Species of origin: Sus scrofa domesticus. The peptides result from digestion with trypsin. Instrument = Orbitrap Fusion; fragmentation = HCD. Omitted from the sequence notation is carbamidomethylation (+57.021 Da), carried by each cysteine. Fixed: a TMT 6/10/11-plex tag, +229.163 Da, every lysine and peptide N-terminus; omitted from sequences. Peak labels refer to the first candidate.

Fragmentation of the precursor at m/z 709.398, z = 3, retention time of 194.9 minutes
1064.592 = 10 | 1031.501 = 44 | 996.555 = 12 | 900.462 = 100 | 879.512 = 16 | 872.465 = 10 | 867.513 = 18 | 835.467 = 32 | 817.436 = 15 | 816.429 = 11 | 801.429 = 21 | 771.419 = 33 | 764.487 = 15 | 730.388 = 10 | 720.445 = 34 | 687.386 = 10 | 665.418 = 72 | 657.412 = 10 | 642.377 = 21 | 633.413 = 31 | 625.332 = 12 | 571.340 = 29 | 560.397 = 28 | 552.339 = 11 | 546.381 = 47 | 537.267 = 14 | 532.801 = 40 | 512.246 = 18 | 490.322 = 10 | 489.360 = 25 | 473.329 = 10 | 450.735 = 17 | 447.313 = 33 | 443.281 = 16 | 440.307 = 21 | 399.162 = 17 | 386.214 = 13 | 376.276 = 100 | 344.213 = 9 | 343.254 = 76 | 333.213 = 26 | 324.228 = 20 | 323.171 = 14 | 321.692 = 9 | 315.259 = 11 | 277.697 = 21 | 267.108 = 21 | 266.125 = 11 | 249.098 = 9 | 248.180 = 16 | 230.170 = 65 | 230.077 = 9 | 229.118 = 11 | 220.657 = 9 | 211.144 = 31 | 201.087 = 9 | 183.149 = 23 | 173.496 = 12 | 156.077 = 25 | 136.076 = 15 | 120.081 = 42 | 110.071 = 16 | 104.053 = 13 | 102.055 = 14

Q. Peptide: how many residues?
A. The peptide is 17 residues long.

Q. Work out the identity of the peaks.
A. y1 = 156.077, y3 = 399.162, y4 = 512.246, y5 = 625.332, y7 = 835.467, b1 = 343.254, b2 = 440.307, b4 = 665.418, b5 = 764.487, b6 = 879.512, b8 = 1064.592, y2-H2O = 266.125, y2-NH3 = 267.108, a1 = 315.259, PPQ internal = 323.171, PLI internal = 324.228, PPQVD internal = 537.267, PLILD internal = 552.339, immonium H = 110.071, whole tag = 230.170

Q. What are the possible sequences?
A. LPPQVDNAQVPLILDQH
Probability correct: 99%
Other candidates: n/a
Likely also present: NVQAEEMVEFSSGLK (3+), giving y1 = 376.276, b2 = 443.281, y2 = 489.360, y3 = 546.381, b3 = 571.340, y4 = 633.413, b4 = 642.377, y5 = 720.445, b5 = 771.419, y6 = 867.513, b6 = 900.462, y7 = 996.555, b7 = 1031.501